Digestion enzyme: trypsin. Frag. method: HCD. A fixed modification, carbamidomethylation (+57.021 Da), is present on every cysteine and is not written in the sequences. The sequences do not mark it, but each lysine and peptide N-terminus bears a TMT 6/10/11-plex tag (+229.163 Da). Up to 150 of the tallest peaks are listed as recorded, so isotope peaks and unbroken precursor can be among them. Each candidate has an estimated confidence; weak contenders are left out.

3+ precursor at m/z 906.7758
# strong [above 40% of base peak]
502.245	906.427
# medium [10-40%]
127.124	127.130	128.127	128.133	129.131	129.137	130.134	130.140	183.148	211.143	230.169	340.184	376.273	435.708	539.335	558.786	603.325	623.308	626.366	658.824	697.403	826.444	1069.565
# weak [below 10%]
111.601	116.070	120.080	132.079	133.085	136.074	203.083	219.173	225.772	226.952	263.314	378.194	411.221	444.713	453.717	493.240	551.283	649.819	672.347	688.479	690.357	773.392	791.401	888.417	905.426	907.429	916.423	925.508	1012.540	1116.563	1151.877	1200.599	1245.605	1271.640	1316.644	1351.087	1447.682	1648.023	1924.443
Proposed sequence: ASSQSTDPLEAMAMGSVEASYK (confidence 99%)
Calculated monoisotopic mass: 2717.3294 Da
Mass error: -8.8 ppm
Explained intensity: 57%
Bonds covered: 16 of 21
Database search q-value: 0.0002
Order not shown by the fragments: A1-Q4, D7-L9
Fragment assignments:
tag reporter	127.12
tag reporter	127.13
tag reporter	128.13
tag reporter	128.13
tag reporter	129.13
tag reporter	129.14
tag reporter	130.13
tag reporter	130.14
immonium Y	136.07
internal PL-28	183.15
internal AM	203.08
internal PL	211.14
cleaved tag	230.17
internal PLE	340.18
y(1)	376.27
internal PLEA	411.22
y(2)	539.34
b(4)	603.33
y(3)	626.37
b(5)-18	672.35
b(5)	690.36
y(4)	697.40
b(6)-18	773.39
b(6)	791.40
y(5)	826.44
b(7)-18	888.42
y(6)	925.51
y(7)	1012.54
y(8)	1069.57
b(9)	1116.56
y(9)	1200.60
b(10)	1245.61
y(10)	1271.64
b(11)	1316.64
b(12)	1447.68